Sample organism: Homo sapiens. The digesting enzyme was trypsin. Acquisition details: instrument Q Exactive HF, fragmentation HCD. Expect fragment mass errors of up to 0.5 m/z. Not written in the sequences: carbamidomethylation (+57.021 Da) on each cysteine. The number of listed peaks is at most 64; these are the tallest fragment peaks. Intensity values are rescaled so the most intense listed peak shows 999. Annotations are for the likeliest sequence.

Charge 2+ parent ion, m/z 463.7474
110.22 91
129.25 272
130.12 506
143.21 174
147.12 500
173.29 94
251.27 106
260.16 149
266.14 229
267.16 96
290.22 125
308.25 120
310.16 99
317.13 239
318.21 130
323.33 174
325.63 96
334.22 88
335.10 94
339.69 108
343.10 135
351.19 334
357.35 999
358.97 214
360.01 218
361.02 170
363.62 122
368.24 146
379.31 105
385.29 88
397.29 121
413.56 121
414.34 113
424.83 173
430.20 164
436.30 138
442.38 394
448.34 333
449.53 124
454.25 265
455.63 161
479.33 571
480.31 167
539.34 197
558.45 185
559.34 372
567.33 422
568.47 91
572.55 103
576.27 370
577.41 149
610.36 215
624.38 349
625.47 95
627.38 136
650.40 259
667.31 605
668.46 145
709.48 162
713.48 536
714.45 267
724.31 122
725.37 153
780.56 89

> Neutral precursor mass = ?
925.480 Da [(m/z − 1.00728) × 2].

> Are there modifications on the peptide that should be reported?
Yes, carbamylation on the N-terminus.

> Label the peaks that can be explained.
110.22 → imm(H)
147.12 → y1
260.16 → y2
317.13 → y3
323.33 → a3
351.19 → b3
357.35 → y6++
448.34 → y4
449.53 → y4 isotope
479.33 → b4
480.31 → b4 isotope
576.27 → y5
577.41 → y5 isotope
610.36 → b5
667.31 → b6
668.46 → b6 isotope
713.48 → y6
714.45 → y6 isotope
780.56 → b7

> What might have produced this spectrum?
#1 [Carbamyl]-GLHQMGIK 85%

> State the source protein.
Filamin-C (FLNC, Q14315), residues 1832 to 1839.